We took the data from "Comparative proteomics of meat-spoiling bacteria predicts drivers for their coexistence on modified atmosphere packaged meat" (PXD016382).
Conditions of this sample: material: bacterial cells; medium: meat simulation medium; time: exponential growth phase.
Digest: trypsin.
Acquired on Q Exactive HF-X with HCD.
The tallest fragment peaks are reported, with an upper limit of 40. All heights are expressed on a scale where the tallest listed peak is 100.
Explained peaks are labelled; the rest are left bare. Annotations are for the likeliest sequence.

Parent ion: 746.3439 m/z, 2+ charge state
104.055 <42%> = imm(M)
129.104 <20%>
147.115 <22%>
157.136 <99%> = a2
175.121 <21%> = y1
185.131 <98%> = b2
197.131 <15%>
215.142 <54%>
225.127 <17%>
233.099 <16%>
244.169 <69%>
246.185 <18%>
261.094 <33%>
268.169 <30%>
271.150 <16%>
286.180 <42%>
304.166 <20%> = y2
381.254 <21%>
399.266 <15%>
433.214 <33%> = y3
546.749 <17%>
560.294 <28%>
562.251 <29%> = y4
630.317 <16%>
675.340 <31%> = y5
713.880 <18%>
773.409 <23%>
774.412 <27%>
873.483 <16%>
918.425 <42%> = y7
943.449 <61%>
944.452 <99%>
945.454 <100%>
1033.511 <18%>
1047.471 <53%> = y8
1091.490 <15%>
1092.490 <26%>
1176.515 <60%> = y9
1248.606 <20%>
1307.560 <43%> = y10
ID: ALMEENELEEER, probability 99%
Error: +11.6 ppm
Bonds covered: 9 of 11
Measured neutral mass: 1490.673 Da
Residues whose order the peaks leave open: A1-L2, N6-E7
Probable co-eluting peptide: AITLM[Oxidation]PSEGPDDVK [z=2] - y1 147.115, y2 246.185, b3 286.180, b4 399.266, y6 630.317, y9 943.449